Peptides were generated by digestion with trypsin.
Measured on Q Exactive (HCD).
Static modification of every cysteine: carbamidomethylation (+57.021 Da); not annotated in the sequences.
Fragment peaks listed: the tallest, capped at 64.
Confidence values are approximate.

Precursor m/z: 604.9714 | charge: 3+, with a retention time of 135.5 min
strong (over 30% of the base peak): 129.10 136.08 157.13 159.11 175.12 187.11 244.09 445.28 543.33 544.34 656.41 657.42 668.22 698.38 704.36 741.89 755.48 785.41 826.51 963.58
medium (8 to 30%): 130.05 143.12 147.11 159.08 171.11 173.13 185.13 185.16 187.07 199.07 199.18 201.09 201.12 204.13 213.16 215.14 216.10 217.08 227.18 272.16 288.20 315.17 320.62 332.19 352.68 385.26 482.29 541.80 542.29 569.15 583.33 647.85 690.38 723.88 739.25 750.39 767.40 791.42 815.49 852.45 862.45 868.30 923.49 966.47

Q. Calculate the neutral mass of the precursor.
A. Result 1811.892 Da; calc: (m/z − 1.00728) × 3.

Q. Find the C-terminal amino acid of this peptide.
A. The residue is arginine (R).

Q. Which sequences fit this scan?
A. GGESSTEAMHAVLGTPLR, 90%

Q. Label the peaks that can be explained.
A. internal AV-CO = 143.12, internal GT = 159.08, internal AV = 171.11, y1 = 175.12, internal VL-CO = 185.16, internal GE = 187.07, internal ES-H2O = 199.07, internal EA = 201.09, internal VL = 213.16, a3 = 216.10, internal ES = 217.08, b3 = 244.09, y5²⁺ = 272.16, y2 = 288.20, y3 = 385.26, y9²⁺ = 482.29, y5 = 543.33, y11²⁺ = 583.33, y12²⁺ = 647.85, y6 = 656.41, y13²⁺ = 698.38, y14²⁺ = 741.89, y7 = 755.48, y15²⁺ = 785.41, y8 = 826.51, y9 = 963.58